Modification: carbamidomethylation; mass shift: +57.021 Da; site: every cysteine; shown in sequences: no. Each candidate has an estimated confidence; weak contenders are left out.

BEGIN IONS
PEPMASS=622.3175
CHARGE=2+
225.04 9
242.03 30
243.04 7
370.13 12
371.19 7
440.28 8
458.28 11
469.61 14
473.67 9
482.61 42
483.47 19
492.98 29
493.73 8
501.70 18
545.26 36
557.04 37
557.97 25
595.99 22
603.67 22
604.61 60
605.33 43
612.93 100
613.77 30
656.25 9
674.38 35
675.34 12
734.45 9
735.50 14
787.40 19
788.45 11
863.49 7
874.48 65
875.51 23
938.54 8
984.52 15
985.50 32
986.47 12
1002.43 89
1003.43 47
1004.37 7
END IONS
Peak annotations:
225.04,b2-NH3+
242.03,b2+
370.13,b3+
458.28,y4+
492.98,y9-H2O++
501.70,y9++
545.26,y5+
612.93,prec-H2O++
656.25,y6-H2O+
674.38,y6+
675.34,y6+ M+1
787.40,y7+
788.45,y7+ M+1
874.48,y8+
875.51,y8+ M+1
984.52,y9-H2O+
1002.43,y9+
1003.43,y9+ M+1
Interpretation: LQQSLESSSHK (near certain)
Mods: none
Chemical formula: C51H86N16O20
Explained intensity: 56%
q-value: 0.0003
Protein's organism: Homo sapiens
Measured neutral mass: 1242.620 Da
Order taken from the database: L1-Q2, S8-K11

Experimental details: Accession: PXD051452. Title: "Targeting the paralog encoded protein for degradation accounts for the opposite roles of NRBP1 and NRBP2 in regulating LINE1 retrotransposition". Species sampled: Homo sapiens. Experimental condition: strain: MCF-7; material: cells; extract: immunoprecipitate, in-gel trypsin digest. Proteins were digested with trypsin. Expect fragment mass errors of up to 0.5 m/z.